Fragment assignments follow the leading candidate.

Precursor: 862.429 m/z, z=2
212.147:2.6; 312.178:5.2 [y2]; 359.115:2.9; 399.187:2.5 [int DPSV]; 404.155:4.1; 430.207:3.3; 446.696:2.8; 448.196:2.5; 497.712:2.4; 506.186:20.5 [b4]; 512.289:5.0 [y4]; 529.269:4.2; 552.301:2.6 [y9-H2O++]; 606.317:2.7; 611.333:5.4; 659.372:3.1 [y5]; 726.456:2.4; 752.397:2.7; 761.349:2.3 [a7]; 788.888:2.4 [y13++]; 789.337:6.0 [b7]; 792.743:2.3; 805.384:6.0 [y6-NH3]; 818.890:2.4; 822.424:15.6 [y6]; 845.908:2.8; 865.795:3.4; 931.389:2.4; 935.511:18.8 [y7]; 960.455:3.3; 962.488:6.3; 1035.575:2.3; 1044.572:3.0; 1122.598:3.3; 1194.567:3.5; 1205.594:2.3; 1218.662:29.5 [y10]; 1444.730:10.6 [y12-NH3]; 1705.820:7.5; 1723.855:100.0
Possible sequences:
1) FDQDPSVLYFSIHR 0.99
Elemental formula: C80H114N20O23
Matched intensity: 42%
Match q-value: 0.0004
Source protein: Protein deacetylase HDAC6 (Hdac6, Q9Z2V5)
Position in protein: 263-276
Observed mass: 1722.843 Da

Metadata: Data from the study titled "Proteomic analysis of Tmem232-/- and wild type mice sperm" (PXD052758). In terms of species, the sample is from Mus musculus. Sample details: material: sperm from caudal epididymis; time: 8 weeks old; multiplexed genotypes: Tmem232 knockout and wild type. The peptides result from digestion with trypsin. MS/MS acquired on timsTOF Pro. Charge deconvolution was applied to those fragments whose charge was readable.